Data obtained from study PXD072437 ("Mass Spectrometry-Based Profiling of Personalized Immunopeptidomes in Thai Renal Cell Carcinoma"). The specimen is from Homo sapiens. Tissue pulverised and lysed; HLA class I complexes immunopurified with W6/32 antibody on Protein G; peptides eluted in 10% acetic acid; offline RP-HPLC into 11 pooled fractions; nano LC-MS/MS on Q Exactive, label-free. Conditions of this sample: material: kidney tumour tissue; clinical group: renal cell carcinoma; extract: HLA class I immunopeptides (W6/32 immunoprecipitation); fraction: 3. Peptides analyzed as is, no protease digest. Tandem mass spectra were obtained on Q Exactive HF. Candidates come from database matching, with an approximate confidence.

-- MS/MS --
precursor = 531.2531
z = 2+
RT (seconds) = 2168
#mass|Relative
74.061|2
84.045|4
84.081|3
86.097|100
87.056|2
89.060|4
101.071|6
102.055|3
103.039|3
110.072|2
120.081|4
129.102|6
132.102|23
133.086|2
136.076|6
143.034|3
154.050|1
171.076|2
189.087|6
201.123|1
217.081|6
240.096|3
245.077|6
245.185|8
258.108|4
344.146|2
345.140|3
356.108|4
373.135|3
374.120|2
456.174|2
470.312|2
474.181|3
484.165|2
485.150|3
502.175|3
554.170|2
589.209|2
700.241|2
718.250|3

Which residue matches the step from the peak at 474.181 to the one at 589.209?
The interval measures 115.028 and matches aspartate (D), residue mass 115.027.

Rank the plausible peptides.
SEQEDEVLL
Match confidence: 0.98
Other contenders: none in contention

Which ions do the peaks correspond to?
84.05 (Imm-E-H2O) | 86.10 (Imm-L/I) | 101.07 (Imm-Q) | 102.06 (Imm-E) | 132.10 (y1) | 189.09 (a2) | 217.08 (b2) | 240.10 (int. EQ-H2O) | 245.08 (int. ED) | 245.19 (y2) | 258.11 (int. EQ) | 344.15 (int. DEV) | 345.14 (b3) | 356.11 (int. EDE-H2O) | 373.14 (int. QED) | 374.12 (int. EDE) | 456.17 (b4-H2O) | 474.18 (b4) | 502.18 (int. EQED) | 589.21 (b5) | 700.24 (b6-H2O) | 718.25 (b6)

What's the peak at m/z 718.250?
The peak at m/z 718.250 is b6: the first 6 residues (SEQEDE), charge 1+.

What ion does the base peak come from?
The peak at m/z 86.097 comes from Imm-L/I, that is, the immonium ion of leucine or isoleucine.